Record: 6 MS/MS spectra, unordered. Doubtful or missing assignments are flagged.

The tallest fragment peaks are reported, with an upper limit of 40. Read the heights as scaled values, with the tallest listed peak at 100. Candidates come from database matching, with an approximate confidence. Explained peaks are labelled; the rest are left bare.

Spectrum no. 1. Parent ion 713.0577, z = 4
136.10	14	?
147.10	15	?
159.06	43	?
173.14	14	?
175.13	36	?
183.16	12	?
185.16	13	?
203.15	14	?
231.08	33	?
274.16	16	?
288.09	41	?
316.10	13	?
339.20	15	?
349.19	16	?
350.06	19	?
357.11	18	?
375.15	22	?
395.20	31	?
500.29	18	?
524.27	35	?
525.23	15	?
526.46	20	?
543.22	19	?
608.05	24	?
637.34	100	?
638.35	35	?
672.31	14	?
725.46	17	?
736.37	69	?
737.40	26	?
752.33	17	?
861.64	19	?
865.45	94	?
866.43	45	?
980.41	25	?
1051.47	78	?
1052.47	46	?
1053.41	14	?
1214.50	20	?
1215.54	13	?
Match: no confident match

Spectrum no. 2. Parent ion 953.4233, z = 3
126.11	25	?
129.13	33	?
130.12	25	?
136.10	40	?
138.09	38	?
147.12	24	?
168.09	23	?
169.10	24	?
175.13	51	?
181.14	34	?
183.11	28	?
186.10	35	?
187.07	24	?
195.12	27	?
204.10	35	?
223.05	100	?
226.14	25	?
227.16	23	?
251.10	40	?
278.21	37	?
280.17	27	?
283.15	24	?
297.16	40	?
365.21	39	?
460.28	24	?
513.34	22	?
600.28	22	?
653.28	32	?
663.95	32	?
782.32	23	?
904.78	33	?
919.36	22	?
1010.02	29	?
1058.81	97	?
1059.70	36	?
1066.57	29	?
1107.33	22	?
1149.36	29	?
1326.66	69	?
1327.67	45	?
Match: no peptide assigned

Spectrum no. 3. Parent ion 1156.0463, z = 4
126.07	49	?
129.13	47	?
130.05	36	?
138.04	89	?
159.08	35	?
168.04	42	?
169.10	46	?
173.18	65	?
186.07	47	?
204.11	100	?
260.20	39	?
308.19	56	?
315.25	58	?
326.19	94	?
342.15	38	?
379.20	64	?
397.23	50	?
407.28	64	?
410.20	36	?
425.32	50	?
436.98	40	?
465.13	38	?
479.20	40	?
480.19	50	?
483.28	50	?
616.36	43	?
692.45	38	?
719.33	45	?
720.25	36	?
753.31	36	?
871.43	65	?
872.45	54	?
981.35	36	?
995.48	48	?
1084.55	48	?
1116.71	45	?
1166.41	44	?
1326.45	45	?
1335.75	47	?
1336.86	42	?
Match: no confident match

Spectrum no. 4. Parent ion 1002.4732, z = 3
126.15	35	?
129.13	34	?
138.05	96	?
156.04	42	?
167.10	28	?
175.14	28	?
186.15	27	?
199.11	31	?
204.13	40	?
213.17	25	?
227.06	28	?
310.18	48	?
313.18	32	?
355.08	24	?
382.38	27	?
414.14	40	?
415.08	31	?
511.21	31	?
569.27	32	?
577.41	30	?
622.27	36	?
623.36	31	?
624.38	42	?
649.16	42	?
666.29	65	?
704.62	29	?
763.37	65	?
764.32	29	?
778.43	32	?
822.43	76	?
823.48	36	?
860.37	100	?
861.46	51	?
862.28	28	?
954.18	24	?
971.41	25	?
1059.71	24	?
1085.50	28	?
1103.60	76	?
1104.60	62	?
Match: no confident match

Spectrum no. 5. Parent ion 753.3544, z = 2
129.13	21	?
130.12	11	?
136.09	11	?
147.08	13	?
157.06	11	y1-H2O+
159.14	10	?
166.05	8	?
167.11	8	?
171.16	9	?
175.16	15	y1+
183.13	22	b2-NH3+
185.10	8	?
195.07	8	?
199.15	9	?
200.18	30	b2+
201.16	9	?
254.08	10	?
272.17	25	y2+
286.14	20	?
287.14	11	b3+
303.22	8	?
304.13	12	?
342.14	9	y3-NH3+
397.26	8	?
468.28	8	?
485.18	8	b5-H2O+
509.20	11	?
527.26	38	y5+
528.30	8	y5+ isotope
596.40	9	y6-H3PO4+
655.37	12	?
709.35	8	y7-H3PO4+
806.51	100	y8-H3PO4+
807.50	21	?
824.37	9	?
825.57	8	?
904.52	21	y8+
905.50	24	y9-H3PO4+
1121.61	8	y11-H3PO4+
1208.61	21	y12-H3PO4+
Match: AQSSEVPLS(+79.97)PASPR
Certainty: 90%
Alternatives: AQSSEVPLSPAS(+79.97)PR - 5%
These differ only in where the modification sits.
Chemical formula: C60H101N18O25P
Theoretical neutral mass: 1504.6923 Da
Share of listed intensity explained: 59%
From protein: Serine/threonine-protein kinase WNK3 (Wnk3, Q80XP9)
Location: 1542-1555

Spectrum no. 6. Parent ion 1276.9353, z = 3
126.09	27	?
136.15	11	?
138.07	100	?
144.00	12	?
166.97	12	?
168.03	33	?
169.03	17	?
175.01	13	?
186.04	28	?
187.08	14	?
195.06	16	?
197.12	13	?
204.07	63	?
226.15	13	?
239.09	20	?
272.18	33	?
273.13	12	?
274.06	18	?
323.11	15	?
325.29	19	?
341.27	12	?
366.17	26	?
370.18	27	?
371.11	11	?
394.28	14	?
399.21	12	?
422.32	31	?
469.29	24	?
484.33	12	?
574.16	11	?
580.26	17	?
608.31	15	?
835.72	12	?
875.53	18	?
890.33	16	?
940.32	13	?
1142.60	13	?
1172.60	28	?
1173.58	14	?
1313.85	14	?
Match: no peptide assigned

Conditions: Taxon: Mus musculus. The instrument in this experiment was Orbitrap Fusion Lumos. Low-resolution MS/MS; allow 0.5 m/z on fragment masses.